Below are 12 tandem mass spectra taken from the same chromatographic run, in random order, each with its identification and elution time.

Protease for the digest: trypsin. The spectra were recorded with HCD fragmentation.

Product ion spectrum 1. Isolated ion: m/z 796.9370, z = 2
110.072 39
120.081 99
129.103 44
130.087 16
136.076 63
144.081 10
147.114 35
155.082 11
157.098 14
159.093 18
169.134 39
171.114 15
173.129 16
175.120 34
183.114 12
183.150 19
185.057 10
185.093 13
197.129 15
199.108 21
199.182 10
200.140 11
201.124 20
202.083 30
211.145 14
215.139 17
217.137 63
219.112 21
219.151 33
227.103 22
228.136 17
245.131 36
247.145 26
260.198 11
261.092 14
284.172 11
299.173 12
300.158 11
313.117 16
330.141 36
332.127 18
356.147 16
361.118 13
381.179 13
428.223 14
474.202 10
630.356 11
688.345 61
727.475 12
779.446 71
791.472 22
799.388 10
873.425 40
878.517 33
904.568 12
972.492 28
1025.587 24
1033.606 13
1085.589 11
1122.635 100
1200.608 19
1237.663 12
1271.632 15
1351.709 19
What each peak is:
120.08  F immonium
129.10  y1-H2O
130.09  y1-NH3
147.11  y1
219.15  a2
247.15  b2
260.20  y2
630.36  y11^2+
727.48  y7-CH4SO
791.47  y7
904.57  y8
1033.61  y9
Top candidate: VFSPEEISAM[+15.9949]ILIK, near certain
Likely co-fragmented peptide: SNQIMEALNLADIVGQPYGSHK (3+), giving b2 202.08, y2 284.17, b3 330.14, y6 688.35, y8 873.43, y9 972.49, y11 1200.61
RT: 66.7 min

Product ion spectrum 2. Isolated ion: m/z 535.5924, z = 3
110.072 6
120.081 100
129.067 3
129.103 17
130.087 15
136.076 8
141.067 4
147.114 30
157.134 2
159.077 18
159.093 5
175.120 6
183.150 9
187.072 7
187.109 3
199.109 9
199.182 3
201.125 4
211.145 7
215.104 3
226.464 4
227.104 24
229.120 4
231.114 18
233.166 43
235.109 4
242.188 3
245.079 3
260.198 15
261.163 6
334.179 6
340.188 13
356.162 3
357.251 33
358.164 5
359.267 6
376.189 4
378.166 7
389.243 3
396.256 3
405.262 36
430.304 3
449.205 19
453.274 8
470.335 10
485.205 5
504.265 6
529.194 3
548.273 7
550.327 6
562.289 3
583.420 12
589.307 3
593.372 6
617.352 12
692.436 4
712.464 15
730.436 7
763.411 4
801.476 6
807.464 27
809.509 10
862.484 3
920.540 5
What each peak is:
129.10  y1-H2O
130.09  y1-NH3
147.11  y1
159.08  a2
187.07  b2
242.19  y2-H2O
260.20  y2
389.24  y3
504.27  y4
529.19  b6-H2O
617.35  y5
730.44  y6
801.48  y7
Top candidate: DASDGTEQALLDELK, near certain
Likely co-fragmented peptide: FLDVYAVLK (2+), giving b2 261.16, y3 359.27, b3 376.19, y4 430.30, y5 593.37, y6 692.44, y7 807.46
RT: 62.2 min

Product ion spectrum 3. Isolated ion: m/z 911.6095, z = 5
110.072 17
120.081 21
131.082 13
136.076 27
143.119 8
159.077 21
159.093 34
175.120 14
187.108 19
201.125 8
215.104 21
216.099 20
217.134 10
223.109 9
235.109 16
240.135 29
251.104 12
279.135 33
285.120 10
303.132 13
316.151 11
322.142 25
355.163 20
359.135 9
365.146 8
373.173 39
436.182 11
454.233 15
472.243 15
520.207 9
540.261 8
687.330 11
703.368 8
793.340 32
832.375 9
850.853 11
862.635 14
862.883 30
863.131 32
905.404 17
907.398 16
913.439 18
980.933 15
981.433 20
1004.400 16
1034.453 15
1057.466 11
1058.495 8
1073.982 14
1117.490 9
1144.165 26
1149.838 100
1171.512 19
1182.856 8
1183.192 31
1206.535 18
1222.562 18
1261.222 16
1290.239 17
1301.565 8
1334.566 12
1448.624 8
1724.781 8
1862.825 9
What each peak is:
110.07  H immonium
120.08  F immonium
131.08  a2
136.08  Y immonium
159.08  b2
159.09  W immonium
175.12  y1
187.11  internal VD-CO
201.13  internal TV
215.10  internal VD
216.10  internal TN
223.11  internal SY-CO
235.11  internal YA
240.14  b3-H2O
251.10  internal SY
285.12  internal TNS-H2O
303.13  internal TNS
316.15  internal TVD
322.14  internal SYA
355.16  b4-H2O
365.15  internal NSY
373.17  b4
436.18  internal NSYA
454.23  b5-H2O
472.24  b5
540.26  y4
687.33  b7
793.34  y12^2+
850.85  y13^2+
905.40  y7
907.40  y14^2+
980.93  y15^2+
981.43  y15^2+ isotope
1034.45  y8
1073.98  y16^2+
1117.49  y26^3+
1149.84  y27^3+
1171.51  y9
1182.86  y28^3+
1183.19  y28^3+ isotope
1206.54  y29^3+
1222.56  y19^2+
1334.57  y10
1448.62  y11
1724.78  b16
Top candidate: GTVDVTNSYAVPFEEDDRDPSIWFLDHNYHESMFSMFR, near certain
RT: 75.1 min

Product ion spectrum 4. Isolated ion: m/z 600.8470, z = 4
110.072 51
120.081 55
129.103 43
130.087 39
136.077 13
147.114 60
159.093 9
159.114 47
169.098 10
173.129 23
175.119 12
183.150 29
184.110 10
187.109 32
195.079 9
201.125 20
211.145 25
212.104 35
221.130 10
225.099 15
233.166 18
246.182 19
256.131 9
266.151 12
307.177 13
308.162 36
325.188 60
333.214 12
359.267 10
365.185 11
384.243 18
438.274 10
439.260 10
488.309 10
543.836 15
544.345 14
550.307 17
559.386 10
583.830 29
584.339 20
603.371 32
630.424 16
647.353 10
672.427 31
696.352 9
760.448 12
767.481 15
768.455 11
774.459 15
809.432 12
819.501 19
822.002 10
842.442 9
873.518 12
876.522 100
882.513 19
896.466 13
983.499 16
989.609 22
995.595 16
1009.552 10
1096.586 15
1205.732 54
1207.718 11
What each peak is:
110.07  H immonium
120.08  F immonium
129.10  y1-H2O
130.09  y1-NH3
147.11  y1
159.11  a2
169.10  b2-H2O
187.11  b2
246.18  y2
256.13  b3-H2O
325.19  internal PNL
333.21  y3
384.24  y7^2+
438.27  internal PNLL
439.26  internal PLLD
559.39  y5
603.37  y11^2+
630.42  y6
647.35  internal PLLDHA
767.48  y7
822.00  y15^2+
882.51  y8
995.60  y9
1205.73  y11
Top candidate: VSSLFSHPNLLPLLDHAIISVK, near certain
RT: 67.3 min

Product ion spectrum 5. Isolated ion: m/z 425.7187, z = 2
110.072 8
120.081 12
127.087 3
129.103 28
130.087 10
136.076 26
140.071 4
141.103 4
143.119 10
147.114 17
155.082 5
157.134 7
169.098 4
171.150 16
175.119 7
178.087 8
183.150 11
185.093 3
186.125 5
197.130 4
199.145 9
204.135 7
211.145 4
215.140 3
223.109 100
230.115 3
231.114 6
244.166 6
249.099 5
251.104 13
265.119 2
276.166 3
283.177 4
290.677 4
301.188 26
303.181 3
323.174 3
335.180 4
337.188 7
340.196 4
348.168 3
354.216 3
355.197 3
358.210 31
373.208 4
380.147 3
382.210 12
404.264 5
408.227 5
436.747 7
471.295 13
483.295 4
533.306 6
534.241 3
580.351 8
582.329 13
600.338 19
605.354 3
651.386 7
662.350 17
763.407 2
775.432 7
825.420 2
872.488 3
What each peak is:
127.09  internal GP-CO
129.10  y1-H2O
130.09  y1-NH3
136.08  Y immonium
147.11  y1
155.08  internal GP
186.13  y2-H2O
204.14  y2
223.11  a2
251.10  b2
283.18  y3-H2O
301.19  y3
358.21  y4
380.15  b3
471.30  y5
582.33  y6-H2O
600.34  y6
763.41  y7
Top candidate: SYELGPGK, near certain
RT: 18.0 min

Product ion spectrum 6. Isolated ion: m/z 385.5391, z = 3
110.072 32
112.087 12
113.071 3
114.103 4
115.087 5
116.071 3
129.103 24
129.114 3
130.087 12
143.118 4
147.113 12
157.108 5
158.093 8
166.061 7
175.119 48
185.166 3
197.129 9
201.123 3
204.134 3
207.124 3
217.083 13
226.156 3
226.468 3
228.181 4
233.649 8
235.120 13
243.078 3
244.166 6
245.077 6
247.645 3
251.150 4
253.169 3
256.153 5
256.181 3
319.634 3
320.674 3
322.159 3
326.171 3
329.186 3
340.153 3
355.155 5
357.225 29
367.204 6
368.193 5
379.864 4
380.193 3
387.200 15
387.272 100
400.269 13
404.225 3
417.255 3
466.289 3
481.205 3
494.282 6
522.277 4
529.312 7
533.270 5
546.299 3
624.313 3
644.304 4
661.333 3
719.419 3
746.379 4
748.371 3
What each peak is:
110.07  H immonium
112.09  R-NH3 immonium
129.11  a1
157.11  y1-H2O
158.09  y1-NH3
175.12  y1
247.65  b4^2+
253.17  b2-NH3
322.16  y5-H2O^2+
357.23  b3
379.86  precursor-NH3^3+
387.20  y3-NH3
404.23  y3
466.29  a4
494.28  b4
533.27  y4
644.30  y5-NH3
661.33  y5
Top candidate: RISHQEQTR, near certain
RT: 4.8 min

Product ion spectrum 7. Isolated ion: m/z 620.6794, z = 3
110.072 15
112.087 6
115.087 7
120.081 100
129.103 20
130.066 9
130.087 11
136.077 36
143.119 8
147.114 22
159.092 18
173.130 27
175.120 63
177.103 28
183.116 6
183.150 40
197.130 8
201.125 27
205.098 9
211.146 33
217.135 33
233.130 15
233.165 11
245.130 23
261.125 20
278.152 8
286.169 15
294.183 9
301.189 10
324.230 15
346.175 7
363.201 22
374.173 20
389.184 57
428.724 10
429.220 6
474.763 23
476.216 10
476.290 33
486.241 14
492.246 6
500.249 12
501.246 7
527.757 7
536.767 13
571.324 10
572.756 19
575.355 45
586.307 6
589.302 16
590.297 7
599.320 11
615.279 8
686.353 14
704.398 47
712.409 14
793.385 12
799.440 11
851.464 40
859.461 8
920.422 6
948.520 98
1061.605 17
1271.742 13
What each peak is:
112.09  R-NH3 immonium
120.08  F immonium
136.08  Y immonium
173.13  a2
175.12  y1
183.12  b2-H2O
183.15  internal PI-CO
201.13  b2
211.15  internal PI
217.14  internal PF-CO
233.13  internal PY-CO
245.13  internal PF
261.13  internal PY
324.23  internal PIL
346.18  y3-NH3
363.20  y3
374.17  internal PFE
389.18  internal PYQ
474.76  y8^2+
476.22  internal SPYQ
476.29  y4
486.24  internal PYQP
575.36  y5
589.30  b5
599.32  internal PYQPI
686.35  b6
704.40  y6
712.41  internal PYQPIL
799.44  b7
851.46  y7
948.52  y8
1061.61  y9
1271.74  y11
Top candidate: LSPYQPILPFEVLSTR, near certain
RT: 76.1 min

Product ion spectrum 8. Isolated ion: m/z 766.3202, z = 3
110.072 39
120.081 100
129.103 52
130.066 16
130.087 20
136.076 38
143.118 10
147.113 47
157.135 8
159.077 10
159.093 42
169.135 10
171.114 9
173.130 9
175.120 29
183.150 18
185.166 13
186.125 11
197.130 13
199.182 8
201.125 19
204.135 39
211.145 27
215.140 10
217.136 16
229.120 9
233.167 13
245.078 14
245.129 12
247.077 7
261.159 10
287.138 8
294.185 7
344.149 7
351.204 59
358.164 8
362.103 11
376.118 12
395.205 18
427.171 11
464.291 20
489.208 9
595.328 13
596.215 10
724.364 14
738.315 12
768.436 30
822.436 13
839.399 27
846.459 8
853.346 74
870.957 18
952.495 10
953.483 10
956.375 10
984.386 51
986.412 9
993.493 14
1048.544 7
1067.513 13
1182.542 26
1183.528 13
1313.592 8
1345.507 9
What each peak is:
110.07  H immonium
120.08  F immonium
129.10  y1-H2O
130.09  y1-NH3
143.12  internal AV-CO
147.11  y1
159.08  b2
171.11  internal AV
186.13  y2-H2O
201.13  internal DL-CO
204.14  y2
229.12  internal DL
233.17  internal IF-CO
245.08  internal DE
247.08  internal DM
261.16  internal IF
344.15  internal DDL
351.20  y3
358.16  internal LDE
362.10  internal DDM
376.12  internal DEM
395.21  b4
464.29  y4
595.33  y5
724.36  y6
738.32  b8
839.40  y7
853.35  b9
952.50  y8
984.39  b10
1067.51  y9
1182.54  y10
1313.59  y11
Top candidate: SAVHGGNDDMMDDLDEMIFGK, near certain
RT: 71.3 min

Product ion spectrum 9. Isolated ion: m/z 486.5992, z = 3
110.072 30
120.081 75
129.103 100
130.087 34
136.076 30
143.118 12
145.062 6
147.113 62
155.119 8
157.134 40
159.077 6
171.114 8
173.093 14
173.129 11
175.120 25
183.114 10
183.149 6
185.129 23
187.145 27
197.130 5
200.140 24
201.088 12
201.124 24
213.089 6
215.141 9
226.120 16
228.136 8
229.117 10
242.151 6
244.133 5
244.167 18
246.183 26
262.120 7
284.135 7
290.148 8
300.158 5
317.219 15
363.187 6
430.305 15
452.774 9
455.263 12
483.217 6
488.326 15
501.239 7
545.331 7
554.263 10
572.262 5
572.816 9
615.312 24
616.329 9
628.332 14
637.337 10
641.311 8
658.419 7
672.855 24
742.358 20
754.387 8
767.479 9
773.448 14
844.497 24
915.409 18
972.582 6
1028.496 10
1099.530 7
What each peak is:
129.10  y1-H2O
130.09  y1-NH3
147.11  y1
157.13  a2
185.13  b2
246.18  y2
300.16  internal ADI
317.22  y3
430.31  y4
545.33  y5
572.82  y11^2+
628.33  y12-H2O^2+
637.34  y12^2+
658.42  y6
672.86  y13^2+
773.45  y7
972.58  y9
1028.50  b10
Top candidate: IAEGDKADIDLAVK, near certain
RT: 30.2 min

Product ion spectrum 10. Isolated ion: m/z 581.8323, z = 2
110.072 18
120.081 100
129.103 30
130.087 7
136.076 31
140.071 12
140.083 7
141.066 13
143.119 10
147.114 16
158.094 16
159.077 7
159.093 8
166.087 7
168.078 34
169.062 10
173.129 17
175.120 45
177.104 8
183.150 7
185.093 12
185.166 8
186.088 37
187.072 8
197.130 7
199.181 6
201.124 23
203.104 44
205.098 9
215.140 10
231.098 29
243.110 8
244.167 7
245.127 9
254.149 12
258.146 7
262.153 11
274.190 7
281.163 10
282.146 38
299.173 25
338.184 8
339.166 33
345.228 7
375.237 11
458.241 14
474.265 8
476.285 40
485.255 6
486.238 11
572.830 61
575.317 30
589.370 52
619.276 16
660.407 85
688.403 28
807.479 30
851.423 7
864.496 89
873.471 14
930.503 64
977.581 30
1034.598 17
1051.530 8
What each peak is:
120.08  F immonium
158.09  a2
168.08  b2-H2O
169.06  b2-NH3
173.13  internal LS-CO
175.12  y1
177.10  internal GF-CO
186.09  b2
197.13  internal LT-H2O
201.12  internal LS
205.10  internal GF
215.14  internal LT
245.13  y2-NH3
262.15  y2
281.16  b3-H2O
282.15  b3-NH3
299.17  b3
338.18  b4-H2O
339.17  b4-NH3
375.24  y3
476.29  y4
485.26  b5-H2O
486.24  b5-NH3
572.83  precursor-H2O^2+
589.37  y5
660.41  y6
807.48  y7
864.50  y8
977.58  y9
1034.60  y10
Top candidate: QGLGFALTLSR, near certain
RT: 54.5 min

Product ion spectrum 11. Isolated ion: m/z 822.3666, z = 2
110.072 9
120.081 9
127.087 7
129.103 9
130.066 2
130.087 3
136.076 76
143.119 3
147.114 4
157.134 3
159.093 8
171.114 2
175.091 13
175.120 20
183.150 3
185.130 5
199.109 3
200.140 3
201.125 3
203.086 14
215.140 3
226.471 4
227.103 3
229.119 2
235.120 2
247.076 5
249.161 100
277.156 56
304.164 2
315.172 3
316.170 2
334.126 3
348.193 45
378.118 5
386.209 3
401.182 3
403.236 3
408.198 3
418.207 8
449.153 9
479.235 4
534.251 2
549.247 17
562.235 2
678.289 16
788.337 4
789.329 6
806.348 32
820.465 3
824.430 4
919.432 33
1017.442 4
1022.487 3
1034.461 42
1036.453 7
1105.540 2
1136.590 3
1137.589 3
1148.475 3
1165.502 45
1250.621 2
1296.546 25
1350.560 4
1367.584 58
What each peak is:
136.08  Y immonium
157.13  internal IA-CO
175.09  internal AM-CO
175.12  y1
185.13  internal IA
201.13  internal DI-CO
203.09  internal AM
229.12  internal DI
247.08  internal MD
249.16  a2
277.16  b2
304.16  y2
316.17  internal IAM
334.13  internal AMM
348.19  b3
378.12  internal MMD
401.18  y3-NH3
418.21  y3
449.15  internal AMMD
479.24  b4
549.25  y4
678.29  y5
788.34  y6-H2O
789.33  y6-NH3
806.35  y6
919.43  y7
1017.44  y8-NH3
1034.46  y8
1148.48  y9-NH3
1165.50  y9
1296.55  y10
1350.56  y11-NH3
1367.58  y11
Top candidate: YIAMMDIQEMNER, near certain
RT: 52.4 min

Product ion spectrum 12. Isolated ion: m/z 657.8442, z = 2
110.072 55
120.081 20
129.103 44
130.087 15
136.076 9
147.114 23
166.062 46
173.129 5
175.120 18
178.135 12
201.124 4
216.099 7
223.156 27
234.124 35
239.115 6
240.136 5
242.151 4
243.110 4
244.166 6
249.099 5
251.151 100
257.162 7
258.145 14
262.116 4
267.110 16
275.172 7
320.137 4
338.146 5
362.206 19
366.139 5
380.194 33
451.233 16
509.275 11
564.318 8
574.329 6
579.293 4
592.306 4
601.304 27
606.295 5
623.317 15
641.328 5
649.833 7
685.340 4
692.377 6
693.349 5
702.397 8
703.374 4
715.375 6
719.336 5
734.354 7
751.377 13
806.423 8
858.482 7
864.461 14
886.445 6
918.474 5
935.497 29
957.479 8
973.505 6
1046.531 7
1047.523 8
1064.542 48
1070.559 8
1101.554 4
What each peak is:
110.07  H immonium
120.08  F immonium
129.10  y1-H2O
130.09  y1-NH3
147.11  y1
216.10  internal SQ
223.16  a2
239.12  internal HE-CO
242.15  internal IQ
243.11  internal QN
249.10  internal HE-H2O
251.15  b2
257.16  y2-H2O
258.15  y2-NH3
267.11  internal HE
275.17  y2
320.14  internal HEA-H2O
338.15  internal HEA
362.21  y3
380.19  b3
451.23  b4
509.28  y4
564.32  b5
601.30  y10^2+
606.30  y5-NH3
623.32  y5
692.38  b6
734.35  y6-NH3
751.38  y6
806.42  b7
864.46  y7
918.47  y8-NH3
935.50  y8
1046.53  y9-H2O
1047.52  y9-NH3
1064.54  y9
Top candidate: LHEAIQNFSQK, near certain
Likely co-fragmented peptide: KLIAGNPSLNER (2+), giving y1 175.12, y6 715.38, y8 886.45, y9 957.48, y10 1070.56
RT: 19.4 min